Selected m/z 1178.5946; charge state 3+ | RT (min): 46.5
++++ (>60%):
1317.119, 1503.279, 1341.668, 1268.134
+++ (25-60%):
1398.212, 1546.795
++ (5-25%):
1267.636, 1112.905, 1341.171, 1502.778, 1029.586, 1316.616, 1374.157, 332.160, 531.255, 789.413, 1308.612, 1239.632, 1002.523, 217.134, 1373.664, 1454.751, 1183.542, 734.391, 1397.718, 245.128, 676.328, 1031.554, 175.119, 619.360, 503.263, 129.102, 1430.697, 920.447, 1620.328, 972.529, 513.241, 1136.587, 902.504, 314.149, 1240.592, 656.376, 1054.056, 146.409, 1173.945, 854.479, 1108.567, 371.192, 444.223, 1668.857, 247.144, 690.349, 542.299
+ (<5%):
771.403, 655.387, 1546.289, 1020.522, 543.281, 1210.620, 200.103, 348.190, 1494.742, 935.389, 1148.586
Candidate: VFTAQELIPGLSMYNGDTYSAQKVADDVTMIR
Chance of being right: 90%
Also possible: none
Error: +11.4 ppm
Bonds covered: 9 of 31
Source protein: Outer membrane protein assembly factor BamA (Amuc_1053, B2UQZ4)
Measured neutral mass: 3532.762 Da
Fragment annotation: 175.12 (y1), 619.36 (y5), 734.39 (y6), 920.45 (y8), 1316.62 (y24^2), 247.14 (b2), 348.19 (b3), 676.33 (b6), 789.41 (b7), 902.50 (b8), 503.26 (y4-NH3), 771.40 (b7-H2O)
Likely co-fragmented peptide: AGAPFSPLLFGGGQEYGLRSGTENVPGIIGFGAAAR (3+, m/z 1178.94): 200.10 (b3), 444.22 (b5), 531.26 (b6), 854.48 (b9), 1029.59 (y11)

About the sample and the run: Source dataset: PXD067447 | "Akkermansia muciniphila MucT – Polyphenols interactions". The material is from Akkermansia muciniphila ATCC BAA-835. Conditions of this sample: strain: MucT (ATCC BAA-835); material: cells; medium: basal medium; treatment: vehicle control; time: 21 h. The protease here was trypsin. The instrument in this experiment was Orbitrap Exploris 480; ions were fragmented by HCD.